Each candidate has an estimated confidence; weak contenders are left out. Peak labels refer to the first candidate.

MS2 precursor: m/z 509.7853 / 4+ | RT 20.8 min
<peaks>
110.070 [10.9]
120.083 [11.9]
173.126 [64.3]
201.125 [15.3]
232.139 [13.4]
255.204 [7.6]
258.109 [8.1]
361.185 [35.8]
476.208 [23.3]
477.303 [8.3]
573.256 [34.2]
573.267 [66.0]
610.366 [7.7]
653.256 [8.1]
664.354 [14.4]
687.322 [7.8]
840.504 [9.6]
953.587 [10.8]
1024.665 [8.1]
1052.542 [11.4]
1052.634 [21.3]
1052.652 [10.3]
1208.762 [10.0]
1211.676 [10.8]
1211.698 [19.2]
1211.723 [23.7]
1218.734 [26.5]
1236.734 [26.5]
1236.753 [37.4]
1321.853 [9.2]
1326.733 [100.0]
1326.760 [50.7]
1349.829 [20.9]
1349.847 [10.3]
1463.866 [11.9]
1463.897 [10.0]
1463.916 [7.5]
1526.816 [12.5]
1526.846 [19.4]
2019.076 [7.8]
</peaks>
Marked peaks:
y3: 361.185
y4: 476.208
b8^2+: 477.303
y5: 573.267
y6: 687.322
b7: 840.504
b8: 953.587
a9: 1024.665
b9: 1052.652
a11: 1208.762
b11-H2O: 1218.734
b11: 1236.734
b12: 1349.829
b13: 1463.866
Hits: {"VDRTRIVIVPSLNPDGRE": 0.90}
Formula: C87H150N28O28; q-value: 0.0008; Observed mass: 2035.112 Da; Residues whose order the peaks leave open: V1-V7, P10-S11, G16-E18

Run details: Source species: Homo sapiens. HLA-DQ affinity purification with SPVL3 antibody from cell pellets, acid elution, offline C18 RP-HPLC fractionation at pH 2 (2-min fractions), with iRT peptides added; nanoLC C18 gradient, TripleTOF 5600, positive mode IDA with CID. The experiment did not involve protease digestion of the sample. Instrument = TripleTOF 5600.